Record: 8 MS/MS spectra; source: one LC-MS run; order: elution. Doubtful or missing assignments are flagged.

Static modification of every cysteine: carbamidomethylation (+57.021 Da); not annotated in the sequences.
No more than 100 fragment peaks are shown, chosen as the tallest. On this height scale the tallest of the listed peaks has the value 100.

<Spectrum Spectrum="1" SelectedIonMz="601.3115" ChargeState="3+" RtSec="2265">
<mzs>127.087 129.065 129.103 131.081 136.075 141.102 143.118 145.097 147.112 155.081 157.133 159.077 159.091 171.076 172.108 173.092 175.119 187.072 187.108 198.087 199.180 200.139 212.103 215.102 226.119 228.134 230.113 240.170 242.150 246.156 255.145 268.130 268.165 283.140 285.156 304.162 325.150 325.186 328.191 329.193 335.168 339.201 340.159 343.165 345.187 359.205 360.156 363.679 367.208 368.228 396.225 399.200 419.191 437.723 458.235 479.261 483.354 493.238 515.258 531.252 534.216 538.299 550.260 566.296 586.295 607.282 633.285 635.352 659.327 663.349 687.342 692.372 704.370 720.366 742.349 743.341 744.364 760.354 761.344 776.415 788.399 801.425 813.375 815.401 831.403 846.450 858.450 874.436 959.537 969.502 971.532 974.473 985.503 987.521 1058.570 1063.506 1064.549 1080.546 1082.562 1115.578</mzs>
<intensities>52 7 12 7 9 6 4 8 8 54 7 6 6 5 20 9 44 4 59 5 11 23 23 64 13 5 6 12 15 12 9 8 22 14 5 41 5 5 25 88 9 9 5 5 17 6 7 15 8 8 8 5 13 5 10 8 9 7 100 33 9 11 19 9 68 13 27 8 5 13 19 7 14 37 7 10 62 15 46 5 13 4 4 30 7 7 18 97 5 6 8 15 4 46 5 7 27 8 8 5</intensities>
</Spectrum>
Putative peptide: none found

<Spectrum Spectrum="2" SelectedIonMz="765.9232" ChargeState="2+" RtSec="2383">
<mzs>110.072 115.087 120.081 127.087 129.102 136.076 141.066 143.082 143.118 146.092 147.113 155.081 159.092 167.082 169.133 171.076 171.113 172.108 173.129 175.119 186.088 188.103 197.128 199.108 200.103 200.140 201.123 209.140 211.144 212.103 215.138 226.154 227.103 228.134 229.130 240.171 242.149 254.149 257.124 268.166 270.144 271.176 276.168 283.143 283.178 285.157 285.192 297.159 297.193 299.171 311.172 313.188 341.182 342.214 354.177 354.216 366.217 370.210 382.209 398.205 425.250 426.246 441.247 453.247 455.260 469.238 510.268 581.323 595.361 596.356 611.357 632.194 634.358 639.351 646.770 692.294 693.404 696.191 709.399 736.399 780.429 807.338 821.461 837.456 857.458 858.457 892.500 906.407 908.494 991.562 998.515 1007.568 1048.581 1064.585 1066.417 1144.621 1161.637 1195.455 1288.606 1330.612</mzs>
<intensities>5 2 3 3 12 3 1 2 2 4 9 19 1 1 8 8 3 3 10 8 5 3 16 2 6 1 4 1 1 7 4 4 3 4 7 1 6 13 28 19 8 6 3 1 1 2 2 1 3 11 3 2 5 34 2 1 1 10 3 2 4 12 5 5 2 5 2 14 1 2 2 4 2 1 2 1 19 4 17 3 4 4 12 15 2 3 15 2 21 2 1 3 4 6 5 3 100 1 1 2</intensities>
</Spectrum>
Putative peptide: GAAGLPGVAGAP[Oxidation]GLPGPR
Reliability: fair, 70%
Other contenders: none in contention
Labelled peaks: 1161.637 -> y13, 342.214 -> a5, 257.124 -> b4, 908.494 -> y10, 268.166 -> int. GLP, 709.399 -> y7, 837.456 -> y9, 581.323 -> y13(2+), 254.149 -> int. PGV, 426.246 -> y4, 299.171 -> int. VAGA, 370.210 -> b5, 175.119 -> y1, 229.130 -> a4, 1064.585 -> y12, 200.103 -> b3, 242.149 -> int. AGL, 453.247 -> int. PGVAGA, 228.134 -> int. GVA, 780.429 -> y8, 1007.568 -> y11, 172.108 -> a3, 382.209 -> int. PGVAG, 1144.621 -> y13-NH3, 596.356 -> y6, 313.188 -> int. AAGL, 285.157 -> int. GVAG

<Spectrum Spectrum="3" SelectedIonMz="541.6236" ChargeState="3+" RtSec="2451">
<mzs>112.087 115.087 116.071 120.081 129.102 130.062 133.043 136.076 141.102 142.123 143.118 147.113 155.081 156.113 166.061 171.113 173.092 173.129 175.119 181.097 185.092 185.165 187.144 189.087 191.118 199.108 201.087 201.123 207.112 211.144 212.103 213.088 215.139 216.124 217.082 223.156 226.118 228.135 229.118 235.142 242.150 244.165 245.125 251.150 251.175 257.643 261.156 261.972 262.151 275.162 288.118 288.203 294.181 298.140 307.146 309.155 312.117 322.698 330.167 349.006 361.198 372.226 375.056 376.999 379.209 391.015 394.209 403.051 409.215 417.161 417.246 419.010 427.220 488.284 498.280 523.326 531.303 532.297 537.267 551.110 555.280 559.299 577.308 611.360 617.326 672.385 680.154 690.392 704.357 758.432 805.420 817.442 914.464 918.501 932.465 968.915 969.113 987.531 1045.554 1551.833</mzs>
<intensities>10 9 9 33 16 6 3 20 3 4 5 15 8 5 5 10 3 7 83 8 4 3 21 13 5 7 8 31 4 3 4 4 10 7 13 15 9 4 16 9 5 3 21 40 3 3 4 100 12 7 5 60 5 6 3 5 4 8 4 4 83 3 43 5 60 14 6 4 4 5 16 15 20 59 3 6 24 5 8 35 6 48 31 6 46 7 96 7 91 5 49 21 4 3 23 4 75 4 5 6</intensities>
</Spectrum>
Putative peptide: HLQPTLDLSEAELR selected as M+1
Reliability: firm, 99%
Other contenders: none in contention
Labelled peaks: 704.357 -> y6, 175.119 -> y1, 361.198 -> b3-H2O, 379.209 -> b3, 288.203 -> y2, 488.284 -> y4, 805.420 -> b7, 559.299 -> b5-H2O, 617.326 -> y5, 251.150 -> b2, 201.123 -> int. LS, 577.308 -> b5, 932.465 -> y8, 817.442 -> y7, 187.144 -> int. TL-CO, 427.220 -> int. PTLD, 417.246 -> y3, 229.118 -> int. LD, 223.156 -> a2, 189.087 -> int. SE-CO, 217.082 -> int. SE, 112.087 -> immonium R-NH3, 215.139 -> int. TL, 171.113 -> int. PT-CO, 226.118 -> int. QP, 201.087 -> int. EA, 181.097 -> int. PT-H2O, 672.385 -> b6-H2O, 173.129 -> int. LS-CO, 199.108 -> int. PT, 690.392 -> b6, 394.209 -> b7-H2O(2+), 288.118 -> int. SEA, 417.161 -> int. SEAE, 1045.554 -> y9, 242.150 -> int. LQ, 914.464 -> y8-H2O, 330.167 -> int. TLD, 987.531 -> b9-H2O, 918.501 -> b8, 173.092 -> int. EA-CO

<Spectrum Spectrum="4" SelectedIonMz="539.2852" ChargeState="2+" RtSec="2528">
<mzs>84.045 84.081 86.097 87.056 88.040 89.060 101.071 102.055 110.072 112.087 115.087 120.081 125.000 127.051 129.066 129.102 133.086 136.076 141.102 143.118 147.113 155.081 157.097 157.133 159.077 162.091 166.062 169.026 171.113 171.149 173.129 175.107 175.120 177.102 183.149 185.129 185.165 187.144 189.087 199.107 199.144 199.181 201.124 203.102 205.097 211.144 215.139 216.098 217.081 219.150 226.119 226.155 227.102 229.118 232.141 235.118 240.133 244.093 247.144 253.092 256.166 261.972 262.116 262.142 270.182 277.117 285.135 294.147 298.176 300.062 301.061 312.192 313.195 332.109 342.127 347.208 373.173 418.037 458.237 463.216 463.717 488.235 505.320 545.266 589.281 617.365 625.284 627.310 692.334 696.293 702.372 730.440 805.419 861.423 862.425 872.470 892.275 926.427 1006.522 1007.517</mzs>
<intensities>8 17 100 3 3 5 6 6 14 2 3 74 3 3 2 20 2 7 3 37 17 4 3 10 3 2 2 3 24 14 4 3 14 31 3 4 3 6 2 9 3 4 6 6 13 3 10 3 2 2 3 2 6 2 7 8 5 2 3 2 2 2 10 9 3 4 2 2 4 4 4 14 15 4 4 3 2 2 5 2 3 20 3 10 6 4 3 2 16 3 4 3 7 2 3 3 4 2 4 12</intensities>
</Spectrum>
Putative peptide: GFGLLTPEDK selected as M+1
Reliability: fair, 80%
Other contenders: none in contention
Labelled peaks: 86.097 -> immonium L/I, 120.081 -> immonium F, 177.102 -> a2, 129.102 -> y1-H2O, 488.235 -> y4, 84.081 -> immonium K-NH3, 147.113 -> y1, 312.192 -> int. LTP, 205.097 -> b2, 262.116 -> b3, 262.142 -> y2, 84.045 -> immonium E-H2O, 589.281 -> y5, 102.055 -> immonium E, 702.372 -> y6, 342.127 -> int. PED, 88.040 -> immonium D, 872.470 -> y8, 373.173 -> y3-H2O

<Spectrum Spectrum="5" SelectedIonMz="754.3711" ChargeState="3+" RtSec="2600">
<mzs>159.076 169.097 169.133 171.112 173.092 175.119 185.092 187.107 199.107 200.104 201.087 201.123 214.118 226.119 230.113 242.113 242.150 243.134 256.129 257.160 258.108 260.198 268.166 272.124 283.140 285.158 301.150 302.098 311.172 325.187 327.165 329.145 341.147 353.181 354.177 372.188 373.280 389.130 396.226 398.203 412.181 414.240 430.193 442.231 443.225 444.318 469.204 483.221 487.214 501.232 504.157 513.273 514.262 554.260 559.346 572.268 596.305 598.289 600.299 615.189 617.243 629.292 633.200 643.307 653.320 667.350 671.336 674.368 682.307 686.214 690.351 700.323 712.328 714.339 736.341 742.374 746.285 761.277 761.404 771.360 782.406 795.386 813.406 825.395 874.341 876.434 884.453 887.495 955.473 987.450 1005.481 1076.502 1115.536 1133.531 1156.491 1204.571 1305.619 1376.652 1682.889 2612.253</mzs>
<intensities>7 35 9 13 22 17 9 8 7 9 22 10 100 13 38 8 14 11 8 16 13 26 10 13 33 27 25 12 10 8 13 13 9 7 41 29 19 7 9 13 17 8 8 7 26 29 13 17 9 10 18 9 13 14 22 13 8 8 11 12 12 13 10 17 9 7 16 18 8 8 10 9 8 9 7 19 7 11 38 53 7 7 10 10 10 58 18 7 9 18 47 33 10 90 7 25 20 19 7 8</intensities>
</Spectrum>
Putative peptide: AAAASAAEAGIATAGAEDSDDALLK selected as M+1
Reliability: firm, 99%
Other contenders: none in contention
Labelled peaks: 214.118 -> b3, 1133.531 -> y11, 876.434 -> y8, 771.360 -> b10, 1005.481 -> y9, 354.177 -> b5-H2O, 230.113 -> int. AAS, 761.404 -> y7, 1076.502 -> y10, 372.188 -> b5, 444.318 -> y4, 285.158 -> b4, 443.225 -> b6, 260.198 -> y2, 1204.571 -> y12, 301.150 -> int. AAAS, 173.092 -> int. AT, 201.087 -> int. AE, 559.346 -> y5, 1305.619 -> y13, 1376.652 -> y14, 373.280 -> y3, 884.453 -> b11, 674.368 -> y6, 987.450 -> y9-H2O, 643.307 -> b8, 257.160 -> a4, 242.150 -> int. AGI, 272.124 -> int. AAE, 329.145 -> int. AEAG, 514.262 -> b7, 171.112 -> int. GI, 258.108 -> int. EAG, 302.098 -> int. DDA, 1115.536 -> y11-H2O, 200.104 -> int. AGA, 955.473 -> b12, 653.320 -> y13(2+), 714.339 -> b9, 159.076 -> int. AS, 389.130 -> int. SDDA

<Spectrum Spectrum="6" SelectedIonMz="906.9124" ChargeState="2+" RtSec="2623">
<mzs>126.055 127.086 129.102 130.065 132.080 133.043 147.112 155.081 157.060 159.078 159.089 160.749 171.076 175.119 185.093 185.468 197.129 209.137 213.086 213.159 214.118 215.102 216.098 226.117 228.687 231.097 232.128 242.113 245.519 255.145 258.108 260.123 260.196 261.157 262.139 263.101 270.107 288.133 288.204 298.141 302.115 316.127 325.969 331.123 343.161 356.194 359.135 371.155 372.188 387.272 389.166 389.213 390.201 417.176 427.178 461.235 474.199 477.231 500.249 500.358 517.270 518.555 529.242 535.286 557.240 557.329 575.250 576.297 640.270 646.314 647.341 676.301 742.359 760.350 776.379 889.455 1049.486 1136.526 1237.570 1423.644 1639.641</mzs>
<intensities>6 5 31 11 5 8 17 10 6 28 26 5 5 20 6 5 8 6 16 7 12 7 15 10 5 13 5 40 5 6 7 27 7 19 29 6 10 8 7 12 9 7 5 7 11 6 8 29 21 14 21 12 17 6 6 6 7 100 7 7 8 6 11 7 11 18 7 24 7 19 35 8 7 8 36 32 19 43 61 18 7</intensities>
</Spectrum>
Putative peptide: TGTEWTSCIEAVSQDK selected as M+1
Reliability: firm, 99%
Other contenders: none in contention
Labelled peaks: 477.231 -> y4, 1237.570 -> y11, 1136.526 -> y10, 242.113 -> b3-H2O, 776.379 -> y7, 647.341 -> y6, 889.455 -> y8, 129.102 -> y1-H2O, 371.155 -> b4-H2O, 262.139 -> y2, 159.078 -> b2, 260.123 -> b3, 159.089 -> immonium W, 576.297 -> y5, 389.166 -> b4, 372.188 -> y3-H2O, 1049.486 -> y9, 1423.644 -> y12, 147.112 -> y1, 390.201 -> y3, 213.086 -> int. TE-H2O, 216.098 -> int. SQ, 231.097 -> int. TE, 557.240 -> b5-H2O, 133.043 -> immonium C(cam), 676.301 -> b6, 288.133 -> int. WT, 331.123 -> int. SQD, 575.250 -> b5, 316.127 -> int. EW, 474.199 -> int. GTEW, 417.176 -> int. TEW, 232.128 -> a3

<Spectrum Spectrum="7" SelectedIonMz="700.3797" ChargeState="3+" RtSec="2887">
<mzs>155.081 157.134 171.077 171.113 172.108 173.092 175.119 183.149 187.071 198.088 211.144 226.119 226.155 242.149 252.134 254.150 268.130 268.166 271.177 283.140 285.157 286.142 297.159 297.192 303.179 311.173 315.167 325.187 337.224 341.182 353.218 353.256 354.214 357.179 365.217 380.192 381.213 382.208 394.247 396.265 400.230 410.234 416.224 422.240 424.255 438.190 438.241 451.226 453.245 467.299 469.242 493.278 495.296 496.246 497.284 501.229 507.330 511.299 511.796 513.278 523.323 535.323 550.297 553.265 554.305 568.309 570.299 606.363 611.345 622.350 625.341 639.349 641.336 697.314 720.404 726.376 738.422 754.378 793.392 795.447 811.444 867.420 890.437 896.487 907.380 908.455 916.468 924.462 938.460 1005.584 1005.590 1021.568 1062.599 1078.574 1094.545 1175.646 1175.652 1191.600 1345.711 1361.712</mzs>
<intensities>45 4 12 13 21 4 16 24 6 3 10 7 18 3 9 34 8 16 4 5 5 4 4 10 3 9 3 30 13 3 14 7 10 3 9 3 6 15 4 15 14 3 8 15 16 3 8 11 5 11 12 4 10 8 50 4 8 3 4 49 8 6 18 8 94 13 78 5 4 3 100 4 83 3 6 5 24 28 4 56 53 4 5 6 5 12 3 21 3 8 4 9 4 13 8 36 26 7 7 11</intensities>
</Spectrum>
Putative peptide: not identified

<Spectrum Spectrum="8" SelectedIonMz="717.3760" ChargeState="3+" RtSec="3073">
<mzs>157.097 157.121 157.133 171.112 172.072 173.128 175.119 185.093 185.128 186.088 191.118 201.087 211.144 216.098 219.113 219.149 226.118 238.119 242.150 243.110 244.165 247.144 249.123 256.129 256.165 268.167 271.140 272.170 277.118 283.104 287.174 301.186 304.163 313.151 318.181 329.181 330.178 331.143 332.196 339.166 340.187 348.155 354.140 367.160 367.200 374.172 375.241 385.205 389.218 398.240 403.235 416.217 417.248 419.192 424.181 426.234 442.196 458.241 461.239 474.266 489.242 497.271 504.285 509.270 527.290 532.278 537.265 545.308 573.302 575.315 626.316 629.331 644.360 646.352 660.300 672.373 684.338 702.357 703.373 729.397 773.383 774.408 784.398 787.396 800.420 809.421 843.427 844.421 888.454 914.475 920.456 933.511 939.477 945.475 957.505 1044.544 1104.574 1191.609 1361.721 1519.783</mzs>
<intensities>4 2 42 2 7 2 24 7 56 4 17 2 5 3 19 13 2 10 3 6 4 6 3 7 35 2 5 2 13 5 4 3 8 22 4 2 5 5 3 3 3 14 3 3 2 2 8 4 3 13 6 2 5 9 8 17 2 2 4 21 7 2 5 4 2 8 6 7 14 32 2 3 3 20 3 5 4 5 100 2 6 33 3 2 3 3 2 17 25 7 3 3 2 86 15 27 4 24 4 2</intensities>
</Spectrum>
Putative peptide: ALAFEPSAGIFVGNAGATGLER selected as M+2
Reliability: firm, 99%
Other contenders: none in contention
Labelled peaks: 703.373 -> y7, 945.475 -> y10, 185.128 -> b2, 157.133 -> a2, 256.165 -> b3, 774.408 -> y8, 575.315 -> y5, 1044.544 -> y11, 888.454 -> y9, 1191.609 -> y12, 175.119 -> y1, 313.151 -> int. PSAG, 474.266 -> y4, 646.352 -> y6, 219.113 -> int. AF, 191.118 -> int. AF-CO, 844.421 -> b9, 426.234 -> int. PSAGI, 957.505 -> b10, 573.302 -> int. PSAGIF, 348.155 -> int. AFE, 219.149 -> int. FV-CO, 277.118 -> int. FE, 238.119 -> int. PSA-H2O, 532.278 -> b5, 304.163 -> y2, 375.241 -> a4, 185.093 -> int. PS, 172.072 -> int. GN, 256.129 -> int. PSA, 403.235 -> b4, 243.110 -> int. GNA, 247.144 -> int. FV, 504.285 -> a5, 271.140 -> int. VGN, 417.248 -> y3, 318.181 -> int. GIF, 186.088 -> int. NA, 1104.574 -> b11, 1361.721 -> y14, 461.239 -> int. LAFE, 157.097 -> int. VG, 242.150 -> int. AGI, 389.218 -> int. AGIF, 249.123 -> int. FE-CO, 332.196 -> int. LAF, 216.098 -> int. SAG, 629.331 -> b6, 1519.783 -> y16, 329.181 -> int. SAGI, 787.396 -> b8, 374.172 -> int. FEP, 171.112 -> int. GI

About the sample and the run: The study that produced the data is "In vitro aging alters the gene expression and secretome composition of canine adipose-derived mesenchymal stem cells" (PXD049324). Taxon: Canis lupus familiaris. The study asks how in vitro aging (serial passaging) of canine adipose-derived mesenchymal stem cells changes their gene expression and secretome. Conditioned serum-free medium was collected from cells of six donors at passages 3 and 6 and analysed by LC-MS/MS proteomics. 48 h serum-free DMEM conditioned medium; TCA/deoxycholate precipitation, DTT/IAA, trypsin digestion; EASY-nLC 1200 C18 2 h gradient; Q Exactive Plus DDA top-12. The sample: strain: adipose-derived mesenchymal stem cells; material: secretome (conditioned culture medium); health: healthy donor; medium: serum-free DMEM low glucose, 48 h; extract: TCA/deoxycholate protein precipitation, trypsin digest. Protein digestion was performed with trypsin. For these measurements the instrument was Q Exactive Plus.